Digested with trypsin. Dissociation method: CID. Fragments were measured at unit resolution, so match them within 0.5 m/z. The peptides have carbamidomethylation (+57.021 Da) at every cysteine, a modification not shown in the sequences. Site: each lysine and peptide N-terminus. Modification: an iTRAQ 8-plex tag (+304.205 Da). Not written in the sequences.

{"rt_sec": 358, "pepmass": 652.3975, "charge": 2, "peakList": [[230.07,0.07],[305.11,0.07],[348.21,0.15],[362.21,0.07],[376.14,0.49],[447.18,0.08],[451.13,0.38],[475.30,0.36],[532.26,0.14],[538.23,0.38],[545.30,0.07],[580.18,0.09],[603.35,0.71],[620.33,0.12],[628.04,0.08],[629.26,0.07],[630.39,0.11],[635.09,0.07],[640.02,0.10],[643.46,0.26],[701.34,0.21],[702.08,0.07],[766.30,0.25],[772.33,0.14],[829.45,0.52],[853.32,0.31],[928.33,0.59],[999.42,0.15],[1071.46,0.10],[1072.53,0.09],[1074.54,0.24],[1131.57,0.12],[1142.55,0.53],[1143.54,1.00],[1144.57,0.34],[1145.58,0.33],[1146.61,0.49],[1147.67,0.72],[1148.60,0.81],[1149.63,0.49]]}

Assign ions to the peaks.
a1: 348.21
b1: 376.14
a2: 447.18
y1: 451.13
b2: 475.30
b3: 532.26
y2: 538.23
b4: 603.35
prec-H2O²⁺: 643.46
y3: 701.34
b5: 766.30
y4: 772.33
y5: 829.45
b6: 853.32
y6: 928.33

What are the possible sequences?
  AVGAYSK [confident, 99%]

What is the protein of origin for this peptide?
Protease 1 (P15636, Achromobacter lyticus), residues 229 to 235.

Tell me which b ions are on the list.
b1, b2, b3, b4, b5 and b6.